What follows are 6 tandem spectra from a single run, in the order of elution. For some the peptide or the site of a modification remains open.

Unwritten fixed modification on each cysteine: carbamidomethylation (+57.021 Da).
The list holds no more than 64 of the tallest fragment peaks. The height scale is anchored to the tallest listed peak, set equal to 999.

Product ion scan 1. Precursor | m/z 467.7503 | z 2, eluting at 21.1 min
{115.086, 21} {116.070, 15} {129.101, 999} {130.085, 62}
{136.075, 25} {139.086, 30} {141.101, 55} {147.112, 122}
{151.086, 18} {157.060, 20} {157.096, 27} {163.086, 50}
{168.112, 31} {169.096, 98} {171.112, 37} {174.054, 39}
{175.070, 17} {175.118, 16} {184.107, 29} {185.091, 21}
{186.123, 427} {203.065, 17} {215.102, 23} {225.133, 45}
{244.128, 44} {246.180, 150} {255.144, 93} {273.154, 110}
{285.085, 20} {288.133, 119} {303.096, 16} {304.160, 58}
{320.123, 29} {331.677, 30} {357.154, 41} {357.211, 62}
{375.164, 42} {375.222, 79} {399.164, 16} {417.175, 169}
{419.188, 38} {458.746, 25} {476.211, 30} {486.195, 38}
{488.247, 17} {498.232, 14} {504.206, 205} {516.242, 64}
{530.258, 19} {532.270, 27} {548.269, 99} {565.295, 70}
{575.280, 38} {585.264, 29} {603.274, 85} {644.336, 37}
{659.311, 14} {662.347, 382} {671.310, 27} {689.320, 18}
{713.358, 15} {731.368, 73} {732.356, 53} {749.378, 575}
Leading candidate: GKSPW[+3.9949]EVK (prob. 90%)
Share of listed intensity explained: 83%
Fragment matches: y1-18 = 129.101, y1-17 = 130.085, y1 = 147.112, internal-SP-28 = 157.096, b2-18 = 168.112, b2-17 = 169.096, internal-SP = 185.091, b2 = 186.123, y2 = 246.180, b3-18 = 255.144, b3 = 273.154, internal-PW[+3.9949] = 288.133, internal-W[+3.9949]E = 320.123, y5^2 = 331.677, internal-SPW[+3.9949]-18 = 357.154, y3-18 = 357.211, internal-SPW[+3.9949] = 375.164, y3 = 375.222, internal-PW[+3.9949]E-18 = 399.164, internal-PW[+3.9949]E = 417.175, internal-W[+3.9949]EV = 419.188, p-18^2 = 458.746, internal-SPW[+3.9949]E = 504.206, internal-PW[+3.9949]EV = 516.242, y4-17 = 548.269, y4 = 565.295, y5-18 = 644.336, y5 = 662.347, b6-18 = 671.310, b6 = 689.320, y6-18 = 731.368, y6-17 = 732.356, y6 = 749.378

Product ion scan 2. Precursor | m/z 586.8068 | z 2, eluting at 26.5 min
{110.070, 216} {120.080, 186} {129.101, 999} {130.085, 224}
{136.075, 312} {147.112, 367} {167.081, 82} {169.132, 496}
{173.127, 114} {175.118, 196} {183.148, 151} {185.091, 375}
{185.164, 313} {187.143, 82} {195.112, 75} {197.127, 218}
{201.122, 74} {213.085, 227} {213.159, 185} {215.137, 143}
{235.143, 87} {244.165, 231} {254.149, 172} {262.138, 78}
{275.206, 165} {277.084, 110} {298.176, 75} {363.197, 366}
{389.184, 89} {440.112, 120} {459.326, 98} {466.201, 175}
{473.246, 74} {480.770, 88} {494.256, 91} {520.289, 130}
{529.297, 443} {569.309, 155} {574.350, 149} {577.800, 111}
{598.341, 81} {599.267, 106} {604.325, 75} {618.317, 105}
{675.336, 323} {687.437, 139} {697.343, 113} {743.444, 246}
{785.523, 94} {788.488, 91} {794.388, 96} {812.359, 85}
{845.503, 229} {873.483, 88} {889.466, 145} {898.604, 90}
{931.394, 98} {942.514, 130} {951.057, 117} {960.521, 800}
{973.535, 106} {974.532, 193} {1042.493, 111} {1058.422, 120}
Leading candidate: DPN[+0.9840]GTLDALKK (prob. 99%)
Share of listed intensity explained: 41%
Fragment matches: y1-18 = 129.101, y1-17 = 130.085, y1 = 147.112, a2 = 185.091, b2 = 213.085, y2 = 275.206, y4 = 459.326, y9^2 = 480.770, y10-18^2 = 520.289, y10^2 = 529.297, y5 = 574.350, p-18^2 = 577.800, b6 = 599.267, y6 = 687.437, y7 = 788.488, y8 = 845.503, y9-18 = 942.514, y9 = 960.521

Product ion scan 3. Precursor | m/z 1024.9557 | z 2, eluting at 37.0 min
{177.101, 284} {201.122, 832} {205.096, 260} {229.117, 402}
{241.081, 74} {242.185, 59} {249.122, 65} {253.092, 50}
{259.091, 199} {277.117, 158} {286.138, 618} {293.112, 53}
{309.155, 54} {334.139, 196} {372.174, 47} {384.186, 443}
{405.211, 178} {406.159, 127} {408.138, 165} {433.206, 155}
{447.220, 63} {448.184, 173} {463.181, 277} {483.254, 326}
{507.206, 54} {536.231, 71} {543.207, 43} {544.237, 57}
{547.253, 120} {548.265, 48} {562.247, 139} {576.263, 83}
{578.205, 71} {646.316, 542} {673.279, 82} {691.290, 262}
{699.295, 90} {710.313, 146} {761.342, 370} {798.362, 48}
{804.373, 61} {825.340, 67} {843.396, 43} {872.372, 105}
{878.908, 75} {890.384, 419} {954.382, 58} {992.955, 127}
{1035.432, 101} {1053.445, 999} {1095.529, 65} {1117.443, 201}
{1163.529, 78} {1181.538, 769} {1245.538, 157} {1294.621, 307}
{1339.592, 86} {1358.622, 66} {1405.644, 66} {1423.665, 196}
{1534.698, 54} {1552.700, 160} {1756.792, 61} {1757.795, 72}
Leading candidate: DIGFEEIKYEDYVD[-18.0106]GM[+15.9949]K (prob. 90%)
Share of listed intensity explained: 84%
Fragment matches: a2 = 201.122, b2 = 229.117, y2-17 = 277.117, b3 = 286.138, y3-17 = 334.139, internal-EEI = 372.174, y4-64 = 384.186, a4 = 405.211, internal-FEE = 406.159, internal-YED = 408.138, b4 = 433.206, internal-IGFE = 447.220, y4 = 448.184, internal-GFEE = 463.181, y5-64 = 483.254, internal-EDYV = 507.206, internal-KYED = 536.231, b5-18 = 544.237, y5 = 547.253, b9^2 = 548.265, b5 = 562.247, y6-64 = 646.316, b6-18 = 673.279, b6 = 691.290, y6 = 710.313, y7-64 = 761.342, b7 = 804.373, y7 = 825.340, y8-64 = 890.384, y8 = 954.382, p-64^2 = 992.955, y9-64 = 1053.445, b9 = 1095.529, y9 = 1117.443, y10-64 = 1181.538, y10 = 1245.538, y11-64 = 1294.621, b11 = 1339.592, y11 = 1358.622, y12-64 = 1423.665, y13-64 = 1552.700, y15-64 = 1756.792, y15-64+i = 1757.795

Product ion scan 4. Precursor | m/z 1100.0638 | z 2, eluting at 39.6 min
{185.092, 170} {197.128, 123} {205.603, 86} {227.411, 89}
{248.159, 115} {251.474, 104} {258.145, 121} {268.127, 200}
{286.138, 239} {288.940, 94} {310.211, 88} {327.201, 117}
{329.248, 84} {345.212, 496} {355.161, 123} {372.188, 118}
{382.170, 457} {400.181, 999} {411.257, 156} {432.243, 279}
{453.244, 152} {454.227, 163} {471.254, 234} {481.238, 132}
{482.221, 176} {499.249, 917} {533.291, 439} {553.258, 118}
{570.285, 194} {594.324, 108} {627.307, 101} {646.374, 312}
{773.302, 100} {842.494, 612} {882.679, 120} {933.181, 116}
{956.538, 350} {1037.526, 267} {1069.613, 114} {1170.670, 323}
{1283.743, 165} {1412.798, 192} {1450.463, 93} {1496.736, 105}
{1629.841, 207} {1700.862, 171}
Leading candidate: [+26.0157]-TGTNVAGCELTLNPVITSPTK (prob. 80%) / anything else (prob. 20%)
Fragment matches: b2 = 185.092, internal-PV = 197.128, y2 = 248.159, a3 = 258.145, b3-18 = 268.127, b3 = 286.138, internal-PVI = 310.211, y3-18 = 327.201, y3 = 345.212, a4 = 372.188, b4-18 = 382.170, b4 = 400.181, internal-PVIT = 411.257, y4 = 432.243, a5 = 471.254, b5-18 = 481.238, b5-17 = 482.221, b5 = 499.249, y5 = 533.291, b6-17 = 553.258, b6 = 570.285, b7 = 627.307, y6 = 646.374, y8 = 842.494, y9 = 956.538, y10 = 1069.613, y11 = 1170.670, y12 = 1283.743, y13 = 1412.798, y15 = 1629.841

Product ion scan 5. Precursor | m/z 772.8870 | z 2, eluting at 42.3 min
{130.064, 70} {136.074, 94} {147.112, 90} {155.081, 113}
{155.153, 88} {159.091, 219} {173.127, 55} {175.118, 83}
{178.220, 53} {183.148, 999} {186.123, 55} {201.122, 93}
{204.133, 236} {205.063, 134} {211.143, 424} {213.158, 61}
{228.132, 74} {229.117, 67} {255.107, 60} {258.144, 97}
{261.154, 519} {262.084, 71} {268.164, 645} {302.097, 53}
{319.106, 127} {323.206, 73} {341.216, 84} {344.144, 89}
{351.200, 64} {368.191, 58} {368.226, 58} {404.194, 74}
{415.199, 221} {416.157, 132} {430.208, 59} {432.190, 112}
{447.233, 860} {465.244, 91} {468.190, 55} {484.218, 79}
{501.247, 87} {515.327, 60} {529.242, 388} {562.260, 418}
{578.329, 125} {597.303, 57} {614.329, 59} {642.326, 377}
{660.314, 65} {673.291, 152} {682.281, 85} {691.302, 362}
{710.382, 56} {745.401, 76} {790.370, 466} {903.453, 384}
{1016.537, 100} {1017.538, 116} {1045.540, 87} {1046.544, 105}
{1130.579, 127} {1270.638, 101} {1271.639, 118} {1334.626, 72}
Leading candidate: [+26.0157]-LAGM[+15.9949]NLLVEDWGGK (prob. 90%)
Share of listed intensity explained: 84%
Fragment matches: y1 = 147.112, imm. W = 159.091, a2 = 183.148, y2-18 = 186.123, internal-VE-28 = 201.122, y2 = 204.133, internal-GM[+15.9949] = 205.063, b2 = 211.143, internal-LV = 213.158, internal-NL = 228.132, internal-VE = 229.117, y3 = 261.154, internal-M[+15.9949]N = 262.084, b3 = 268.164, internal-GM[+15.9949]N = 319.106, internal-NLL = 341.216, internal-VED = 344.144, b4-64 = 351.200, b4 = 415.199, internal-DWGG = 416.157, y4-17 = 430.208, internal-GM[+15.9949]NL = 432.190, y4 = 447.233, b5-64 = 465.244, a5 = 501.247, b5 = 529.242, y5 = 562.260, b6-64 = 578.329, a6 = 614.329, b6 = 642.326, y6-18 = 673.291, y6 = 691.302, y7 = 790.370, y8 = 903.453, y9 = 1016.537, y9+i = 1017.538, y10 = 1130.579, y12-64 = 1270.638, y12-64+i = 1271.639, y12 = 1334.626

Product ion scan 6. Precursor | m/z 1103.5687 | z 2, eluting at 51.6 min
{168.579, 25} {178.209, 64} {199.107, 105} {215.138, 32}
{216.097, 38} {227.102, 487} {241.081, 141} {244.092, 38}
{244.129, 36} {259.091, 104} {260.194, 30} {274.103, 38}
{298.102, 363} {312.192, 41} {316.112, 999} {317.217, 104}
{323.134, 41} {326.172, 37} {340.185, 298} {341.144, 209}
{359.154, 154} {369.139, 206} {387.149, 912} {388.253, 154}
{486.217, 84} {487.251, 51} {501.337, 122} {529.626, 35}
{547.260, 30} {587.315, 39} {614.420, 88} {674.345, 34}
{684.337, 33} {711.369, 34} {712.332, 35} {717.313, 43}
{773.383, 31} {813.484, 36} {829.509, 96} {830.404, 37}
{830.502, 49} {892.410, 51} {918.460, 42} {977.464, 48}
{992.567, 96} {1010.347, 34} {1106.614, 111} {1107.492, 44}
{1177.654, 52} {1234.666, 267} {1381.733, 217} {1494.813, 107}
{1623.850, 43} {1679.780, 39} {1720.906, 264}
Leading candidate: [+42.0106]-TDGAVPEIFGANYNTLLAGIK (prob. 90%)
Share of listed intensity explained: 83%
Fragment matches: internal-PE-28 = 199.107, internal-TL = 215.138, internal-NT = 216.097, internal-PE = 227.102, b2-18 = 241.081, internal-DGA = 244.092, b2 = 259.091, y2 = 260.194, b3-18 = 298.102, b3 = 316.112, y3 = 317.217, internal-PEI = 340.185, a4 = 359.154, b4-18 = 369.139, b4 = 387.149, y4 = 388.253, b5 = 486.217, internal-PEIF = 487.251, y5 = 501.337, y6 = 614.420, y8 = 829.509, y9 = 992.567, y10 = 1106.614, y11 = 1177.654, y12 = 1234.666, y13 = 1381.733, y14 = 1494.813, y15 = 1623.850, y16 = 1720.906

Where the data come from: Sample origin: Flavobacterium johnsoniae UW101. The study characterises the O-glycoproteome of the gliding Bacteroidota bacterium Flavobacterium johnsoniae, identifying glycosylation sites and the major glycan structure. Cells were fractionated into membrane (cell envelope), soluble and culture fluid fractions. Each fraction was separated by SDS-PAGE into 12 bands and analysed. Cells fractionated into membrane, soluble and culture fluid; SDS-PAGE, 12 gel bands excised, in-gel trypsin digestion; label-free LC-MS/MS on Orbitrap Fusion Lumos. Sample details: strain: UW101; material: soluble fraction; extract: SDS-PAGE gel bands, trypsin digest. Digestion enzyme: trypsin. What were the spectra measured on? Orbitrap Fusion Lumos.